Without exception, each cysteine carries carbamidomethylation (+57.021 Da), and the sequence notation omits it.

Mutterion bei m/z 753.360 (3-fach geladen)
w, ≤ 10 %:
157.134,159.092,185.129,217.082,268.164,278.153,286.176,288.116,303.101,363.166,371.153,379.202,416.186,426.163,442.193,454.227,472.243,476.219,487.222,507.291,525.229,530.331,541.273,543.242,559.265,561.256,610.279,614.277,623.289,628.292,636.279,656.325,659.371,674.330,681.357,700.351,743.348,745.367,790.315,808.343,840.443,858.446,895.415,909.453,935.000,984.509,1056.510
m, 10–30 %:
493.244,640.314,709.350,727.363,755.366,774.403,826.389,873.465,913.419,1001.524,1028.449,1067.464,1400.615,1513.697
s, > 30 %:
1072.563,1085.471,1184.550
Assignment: ALTADSSVISEVGDSWFNTMK
Assignment confidence: high, 99%
Could also be: none close
Mods: none
Elemental formula: C98H152N24O35S
Calculated monoisotopic mass: 2257.0573 Da
Intensity explained: 70%
Backbone bonds with an ion: 15 of 20
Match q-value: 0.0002
Observed mass: 2257.058 Da
Fragment matches: 278.153 y2 | 379.202 y3 | 493.244 y4 | 640.314 y5 | 826.389 y6 | 913.419 y7 | 1028.449 y8 | 1085.471 y9 | 543.242 y9^2 | 1184.550 y10 | 1400.615 y12 | 1513.697 y13 | 185.129 b2 | 286.176 b3 | 472.243 b5 | 559.265 b6 | 745.367 b8 | 858.446 b9 | 476.219 y4-NH3 | 623.289 y5-NH3 | 895.415 y7-H2O | 1067.464 y9-H2O | 268.164 b3-H2O | 454.227 b5-H2O | 628.292 b7-H2O | 727.363 b8-H2O | 840.443 b9-H2O | 1056.510 b11-H2O | 157.134 a2 | 217.082 internal-SE | 363.166 internal-FNT | 159.092 imm W

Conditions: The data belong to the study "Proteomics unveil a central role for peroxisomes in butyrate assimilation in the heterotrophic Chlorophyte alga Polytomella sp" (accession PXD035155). The sample under study is from Polytomella sp. SAG 198.80. Sample details: strain: SAG 198.80; material: cells; medium: HBP medium with butyrate (1 gC/L); time: exponential growth phase. Proteins were subjected to digestion with trypsin. The peptides were measured on Q Exactive HF.